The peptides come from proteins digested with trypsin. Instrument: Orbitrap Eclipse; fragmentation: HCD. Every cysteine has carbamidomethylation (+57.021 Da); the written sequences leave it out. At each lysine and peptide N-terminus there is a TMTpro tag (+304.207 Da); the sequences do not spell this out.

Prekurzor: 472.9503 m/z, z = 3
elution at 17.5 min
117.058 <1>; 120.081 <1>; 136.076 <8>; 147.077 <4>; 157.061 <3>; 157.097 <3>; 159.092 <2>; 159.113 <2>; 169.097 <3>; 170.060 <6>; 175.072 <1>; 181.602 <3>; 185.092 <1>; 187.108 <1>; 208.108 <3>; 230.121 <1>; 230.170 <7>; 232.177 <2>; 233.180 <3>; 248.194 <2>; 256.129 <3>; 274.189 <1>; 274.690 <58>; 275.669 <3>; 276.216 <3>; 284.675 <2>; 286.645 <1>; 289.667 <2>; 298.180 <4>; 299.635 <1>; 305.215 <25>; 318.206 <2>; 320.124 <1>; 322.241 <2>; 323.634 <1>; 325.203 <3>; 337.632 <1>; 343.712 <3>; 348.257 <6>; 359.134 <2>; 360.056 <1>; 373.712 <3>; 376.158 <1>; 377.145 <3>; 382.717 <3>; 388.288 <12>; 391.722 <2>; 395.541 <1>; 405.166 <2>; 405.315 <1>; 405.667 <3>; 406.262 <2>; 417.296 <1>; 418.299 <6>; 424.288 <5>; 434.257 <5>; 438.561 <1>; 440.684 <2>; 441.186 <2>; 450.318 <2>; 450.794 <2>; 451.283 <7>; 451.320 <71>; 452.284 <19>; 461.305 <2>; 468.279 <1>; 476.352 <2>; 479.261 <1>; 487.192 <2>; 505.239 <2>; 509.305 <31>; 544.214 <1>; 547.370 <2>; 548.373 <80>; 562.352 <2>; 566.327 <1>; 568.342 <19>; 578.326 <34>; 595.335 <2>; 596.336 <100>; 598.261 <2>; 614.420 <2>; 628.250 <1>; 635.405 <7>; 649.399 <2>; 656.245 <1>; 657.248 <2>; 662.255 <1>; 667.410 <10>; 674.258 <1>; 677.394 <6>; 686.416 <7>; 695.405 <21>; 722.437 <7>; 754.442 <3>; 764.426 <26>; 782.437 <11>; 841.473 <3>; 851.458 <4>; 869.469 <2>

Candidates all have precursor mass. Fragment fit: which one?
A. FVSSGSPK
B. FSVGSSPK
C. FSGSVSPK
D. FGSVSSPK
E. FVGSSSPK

(D)
b and y ions with a match: 8 for A, 10 for B, 9 for C, 12 for D and 10 for E.

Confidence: near certain
Explained peaks:
120.081,F immonium
147.077,SS-CO internal
157.061,SS-H2O internal
157.097,SP-CO internal
159.113,SV-CO internal
169.097,SV-H2O internal
175.072,SS internal
185.092,SP internal
187.108,SV internal
274.690,y2²⁺
305.215,cleaved tag
318.206,y3²⁺
424.288,a1
451.320,y1
452.284,b1
509.305,b2
548.373,y2
568.342,a3
578.326,b3-H2O
596.336,b3
635.405,y3
667.410,a4
677.394,b4-H2O
695.405,b4
722.437,y4
754.442,a5
764.426,b5-H2O
782.437,b5
841.473,a6
851.458,b6-H2O
869.469,b6